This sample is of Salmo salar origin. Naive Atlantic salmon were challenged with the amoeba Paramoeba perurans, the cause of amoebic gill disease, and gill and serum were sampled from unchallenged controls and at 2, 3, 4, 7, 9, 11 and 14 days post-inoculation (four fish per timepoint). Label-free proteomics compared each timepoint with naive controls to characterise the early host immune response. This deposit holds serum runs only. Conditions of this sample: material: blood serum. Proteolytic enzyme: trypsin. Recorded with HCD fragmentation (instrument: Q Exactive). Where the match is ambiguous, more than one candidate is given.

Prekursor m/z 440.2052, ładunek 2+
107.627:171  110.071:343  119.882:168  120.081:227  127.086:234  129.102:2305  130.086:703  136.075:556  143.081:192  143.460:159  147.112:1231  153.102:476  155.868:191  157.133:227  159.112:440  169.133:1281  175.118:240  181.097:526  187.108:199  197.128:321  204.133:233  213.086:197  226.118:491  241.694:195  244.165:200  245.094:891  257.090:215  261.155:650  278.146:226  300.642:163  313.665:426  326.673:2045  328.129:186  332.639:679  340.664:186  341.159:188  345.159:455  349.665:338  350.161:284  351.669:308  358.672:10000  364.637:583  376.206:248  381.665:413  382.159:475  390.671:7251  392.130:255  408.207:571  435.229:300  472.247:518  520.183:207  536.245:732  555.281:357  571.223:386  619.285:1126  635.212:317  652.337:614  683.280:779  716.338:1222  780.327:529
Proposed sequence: VPM[Oxidation]M[Oxidation]QNK
Probability: 99%
Modifications: oxidation on M3 and oxidation on M4 | Calculated monoisotopic mass: 878.3990 Da | Precursor mass error: -3.6 ppm | Explained intensity: 66% | Cleavages seen: 5 of 6 | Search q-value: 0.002 | Order not shown by the fragments: M4-Q5
Identified fragments:
107.627:171 [?]  110.071:343 [?]  119.882:168 [?]  120.081:227 [?]  127.086:234 [?]  129.102:2305 [y1-H2O]  130.086:703 [y1-NH3]  136.075:556 [?]  143.081:192 [?]  143.460:159 [?]  147.112:1231 [y1]  153.102:476 [?]  155.868:191 [?]  157.133:227 [?]  159.112:440 [?]  169.133:1281 [a2]  175.118:240 [?]  181.097:526 [?]  187.108:199 [?]  197.128:321 [b2]  204.133:233 [?]  213.086:197 [?]  226.118:491 [?]  241.694:195 [?]  244.165:200 [?]  245.094:891 [?]  257.090:215 [?]  261.155:650 [y2]  278.146:226 [?]  300.642:163 [?]  313.665:426 [?]  326.673:2045 [?]  328.129:186 [?]  332.639:679 [?]  340.664:186 [?]  341.159:188 [?]  345.159:455 [?]  349.665:338 [?]  350.161:284 [?]  351.669:308 [?]  358.672:10000 [y6-CH4SO^2]  364.637:583 [?]  376.206:248 [?]  381.665:413 [?]  382.159:475 [y6-NH3^2]  390.671:7251 [y6^2]  392.130:255 [int. PM[Oxidation]M[Oxidation]]  408.207:571 [p-CH4SO^2]  435.229:300 [?]  472.247:518 [y4-CH4SO]  520.183:207 [?]  536.245:732 [y4]  555.281:357 [?]  571.223:386 [?]  619.285:1126 [y5-CH4SO]  635.212:317 [?]  652.337:614 [?]  683.280:779 [y5]  716.338:1222 [y6-CH4SO]  780.327:529 [y6]